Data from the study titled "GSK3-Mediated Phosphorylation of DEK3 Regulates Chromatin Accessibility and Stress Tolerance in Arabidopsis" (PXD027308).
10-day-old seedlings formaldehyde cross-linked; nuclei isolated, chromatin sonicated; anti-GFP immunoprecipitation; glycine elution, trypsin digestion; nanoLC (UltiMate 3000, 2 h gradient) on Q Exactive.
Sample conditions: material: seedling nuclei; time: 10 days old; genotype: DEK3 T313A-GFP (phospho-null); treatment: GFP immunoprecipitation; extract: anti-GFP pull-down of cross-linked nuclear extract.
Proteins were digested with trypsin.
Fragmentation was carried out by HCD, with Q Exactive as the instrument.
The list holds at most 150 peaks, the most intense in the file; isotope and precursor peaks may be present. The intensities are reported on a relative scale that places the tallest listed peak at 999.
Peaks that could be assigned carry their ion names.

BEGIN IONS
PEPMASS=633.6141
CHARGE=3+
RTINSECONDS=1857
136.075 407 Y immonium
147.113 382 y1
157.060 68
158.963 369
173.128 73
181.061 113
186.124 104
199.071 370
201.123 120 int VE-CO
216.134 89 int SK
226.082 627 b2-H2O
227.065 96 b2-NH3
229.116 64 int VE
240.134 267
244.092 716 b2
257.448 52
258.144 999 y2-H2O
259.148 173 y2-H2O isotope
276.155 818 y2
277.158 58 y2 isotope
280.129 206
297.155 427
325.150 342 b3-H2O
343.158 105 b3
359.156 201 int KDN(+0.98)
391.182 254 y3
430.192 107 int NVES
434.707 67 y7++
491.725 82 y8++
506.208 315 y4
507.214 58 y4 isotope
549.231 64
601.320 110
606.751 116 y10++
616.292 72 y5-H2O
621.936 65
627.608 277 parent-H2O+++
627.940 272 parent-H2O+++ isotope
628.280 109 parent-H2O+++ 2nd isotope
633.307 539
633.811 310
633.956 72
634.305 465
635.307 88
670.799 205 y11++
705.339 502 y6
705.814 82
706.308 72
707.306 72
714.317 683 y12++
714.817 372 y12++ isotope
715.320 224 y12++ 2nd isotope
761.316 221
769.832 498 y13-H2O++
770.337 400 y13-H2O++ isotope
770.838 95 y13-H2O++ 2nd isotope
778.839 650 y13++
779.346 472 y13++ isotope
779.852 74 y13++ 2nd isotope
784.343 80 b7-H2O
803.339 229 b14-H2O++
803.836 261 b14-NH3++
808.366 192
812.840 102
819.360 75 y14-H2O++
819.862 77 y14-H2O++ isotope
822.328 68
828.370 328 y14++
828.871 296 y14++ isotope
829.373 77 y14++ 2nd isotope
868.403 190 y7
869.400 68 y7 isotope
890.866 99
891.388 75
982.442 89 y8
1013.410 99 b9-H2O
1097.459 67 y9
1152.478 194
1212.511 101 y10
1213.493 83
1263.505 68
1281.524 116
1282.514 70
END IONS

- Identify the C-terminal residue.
  K = lysine.

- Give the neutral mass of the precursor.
  Taking the proton mass 1.00728 off the m/z and then multiplying by 3 gives 1897.820 Da.

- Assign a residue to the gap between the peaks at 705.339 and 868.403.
  Between the peaks lies a gap of 163.064, matching tyrosine (Y), for which the residue mass is 163.063.

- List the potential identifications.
  ENVESKDN(+0.98)NYAKDDEK
Match probability: 95%

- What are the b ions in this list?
  b2 and b3.